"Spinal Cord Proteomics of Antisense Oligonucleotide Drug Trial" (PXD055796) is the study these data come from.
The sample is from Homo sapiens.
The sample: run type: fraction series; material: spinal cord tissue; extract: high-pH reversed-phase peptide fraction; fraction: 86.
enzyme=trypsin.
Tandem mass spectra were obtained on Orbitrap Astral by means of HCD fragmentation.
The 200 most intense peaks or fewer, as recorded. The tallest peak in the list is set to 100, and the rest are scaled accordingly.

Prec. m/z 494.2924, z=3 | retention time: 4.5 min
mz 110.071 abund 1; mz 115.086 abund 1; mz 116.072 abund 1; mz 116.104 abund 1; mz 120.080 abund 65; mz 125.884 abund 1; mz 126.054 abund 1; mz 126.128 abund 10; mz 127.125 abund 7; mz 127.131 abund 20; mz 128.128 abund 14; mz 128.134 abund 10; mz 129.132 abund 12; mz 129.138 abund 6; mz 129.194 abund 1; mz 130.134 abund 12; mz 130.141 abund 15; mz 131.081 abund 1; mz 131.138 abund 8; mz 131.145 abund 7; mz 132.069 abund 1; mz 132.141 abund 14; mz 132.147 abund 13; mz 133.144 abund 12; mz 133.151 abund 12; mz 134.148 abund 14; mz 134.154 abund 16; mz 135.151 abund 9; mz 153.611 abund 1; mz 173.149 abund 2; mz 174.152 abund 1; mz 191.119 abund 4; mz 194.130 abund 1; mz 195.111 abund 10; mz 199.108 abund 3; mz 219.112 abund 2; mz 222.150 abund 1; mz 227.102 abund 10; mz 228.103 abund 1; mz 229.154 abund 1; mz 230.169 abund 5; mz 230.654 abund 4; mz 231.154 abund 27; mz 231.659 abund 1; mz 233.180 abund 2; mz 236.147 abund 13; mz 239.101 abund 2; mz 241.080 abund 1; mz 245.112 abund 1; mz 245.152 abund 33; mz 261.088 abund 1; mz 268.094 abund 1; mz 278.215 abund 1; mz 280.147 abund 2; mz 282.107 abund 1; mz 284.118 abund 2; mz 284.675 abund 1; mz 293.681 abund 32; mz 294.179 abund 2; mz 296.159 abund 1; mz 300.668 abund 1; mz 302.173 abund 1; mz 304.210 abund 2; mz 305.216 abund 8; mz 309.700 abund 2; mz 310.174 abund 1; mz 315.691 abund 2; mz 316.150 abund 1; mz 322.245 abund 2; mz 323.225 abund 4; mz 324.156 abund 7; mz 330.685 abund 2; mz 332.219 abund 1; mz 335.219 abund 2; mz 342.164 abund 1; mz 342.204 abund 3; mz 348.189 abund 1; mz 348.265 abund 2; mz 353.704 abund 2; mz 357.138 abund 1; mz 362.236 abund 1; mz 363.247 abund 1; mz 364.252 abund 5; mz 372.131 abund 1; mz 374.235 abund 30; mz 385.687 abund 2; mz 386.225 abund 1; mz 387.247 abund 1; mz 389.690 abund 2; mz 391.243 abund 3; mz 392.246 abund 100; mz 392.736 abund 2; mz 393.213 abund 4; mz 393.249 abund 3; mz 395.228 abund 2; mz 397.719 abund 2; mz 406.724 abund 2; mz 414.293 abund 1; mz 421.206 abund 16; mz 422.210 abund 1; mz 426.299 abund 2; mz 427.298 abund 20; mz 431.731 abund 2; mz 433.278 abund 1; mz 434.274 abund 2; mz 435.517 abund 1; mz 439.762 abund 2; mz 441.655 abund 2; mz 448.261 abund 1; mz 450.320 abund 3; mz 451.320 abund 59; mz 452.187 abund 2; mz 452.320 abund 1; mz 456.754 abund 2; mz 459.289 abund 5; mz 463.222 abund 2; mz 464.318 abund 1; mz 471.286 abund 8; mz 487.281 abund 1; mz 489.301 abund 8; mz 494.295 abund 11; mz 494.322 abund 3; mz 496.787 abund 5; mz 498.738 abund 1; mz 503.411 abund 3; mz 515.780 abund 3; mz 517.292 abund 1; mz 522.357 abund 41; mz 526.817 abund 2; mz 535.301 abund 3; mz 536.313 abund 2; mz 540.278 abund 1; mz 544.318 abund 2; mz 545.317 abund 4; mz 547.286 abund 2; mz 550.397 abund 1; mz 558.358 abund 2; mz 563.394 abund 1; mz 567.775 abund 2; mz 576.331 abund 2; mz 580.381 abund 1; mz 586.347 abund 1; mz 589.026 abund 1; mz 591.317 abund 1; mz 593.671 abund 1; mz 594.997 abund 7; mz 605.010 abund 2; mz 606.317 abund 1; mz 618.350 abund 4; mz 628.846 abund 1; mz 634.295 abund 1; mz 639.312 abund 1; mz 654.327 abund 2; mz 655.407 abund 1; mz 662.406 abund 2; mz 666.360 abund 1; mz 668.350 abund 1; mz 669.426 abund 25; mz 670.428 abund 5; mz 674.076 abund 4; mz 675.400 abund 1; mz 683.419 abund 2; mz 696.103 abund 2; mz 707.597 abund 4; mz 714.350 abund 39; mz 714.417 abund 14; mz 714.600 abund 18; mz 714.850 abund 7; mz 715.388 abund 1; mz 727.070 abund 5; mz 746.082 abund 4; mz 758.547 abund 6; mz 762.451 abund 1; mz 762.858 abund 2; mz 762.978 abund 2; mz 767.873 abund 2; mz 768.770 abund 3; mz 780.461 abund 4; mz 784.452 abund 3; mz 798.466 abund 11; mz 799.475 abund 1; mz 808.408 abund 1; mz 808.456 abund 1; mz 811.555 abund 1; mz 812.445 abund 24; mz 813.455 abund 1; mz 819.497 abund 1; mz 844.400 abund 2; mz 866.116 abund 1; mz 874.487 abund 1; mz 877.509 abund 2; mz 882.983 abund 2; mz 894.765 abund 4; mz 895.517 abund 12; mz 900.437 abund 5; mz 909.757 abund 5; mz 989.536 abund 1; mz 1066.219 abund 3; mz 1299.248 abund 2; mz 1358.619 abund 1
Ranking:
  [+304.2071]-SPPPEFAK[+304.2071] - 0.99
Molecular formula: C57[13C]14H111N11[15N]4O18
Calculated monoisotopic mass: 1479.8583 Da
Matched intensity: 59%
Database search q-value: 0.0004
From protein: Importin subunit alpha-5 (KPNA1, P52294)
Residues: 244-251
Observed mass: 1479.855 Da
Order not shown by the fragments: none
Peak assignments: 120.08 F immonium, 126.13 reporter ion, 127.13 reporter ion, 127.13 reporter ion, 128.13 reporter ion, 128.13 reporter ion, 129.13 reporter ion, 129.14 reporter ion, 130.13 reporter ion, 130.14 reporter ion, 131.14 reporter ion, 131.15 reporter ion, 132.14 reporter ion, 132.15 reporter ion, 133.14 reporter ion, 133.15 reporter ion, 134.15 reporter ion, 134.15 reporter ion, 135.15 reporter ion, 191.12 int. FA-28, 195.11 int. PP, 199.11 int. PE-28, 219.11 int. FA, 227.10 int. PE, 228.10 int. PE isotope, 305.22 whole tag, 324.16 int. PPE, 335.22 y3^2, 364.25 a1, 392.25 b1, 393.25 b1 isotope, 421.21 int. PPPE, 422.21 int. PPPE isotope, 448.26 y5^2, 451.32 y1, 452.32 y1 isotope, 471.29 b2-18, 489.30 b2, 494.30 prec^3, 496.79 y6^2, 522.36 y2, 536.31 y7-18^2, 545.32 y7^2, 558.36 a3, 586.35 b3, 639.31 int. PPPEFA, 669.43 y3, 670.43 y3 isotope, 780.46 y4-18, 784.45 a5, 798.47 y4, 799.48 y4 isotope, 812.45 b5, 813.46 b5 isotope, 877.51 y5-18, 895.52 y5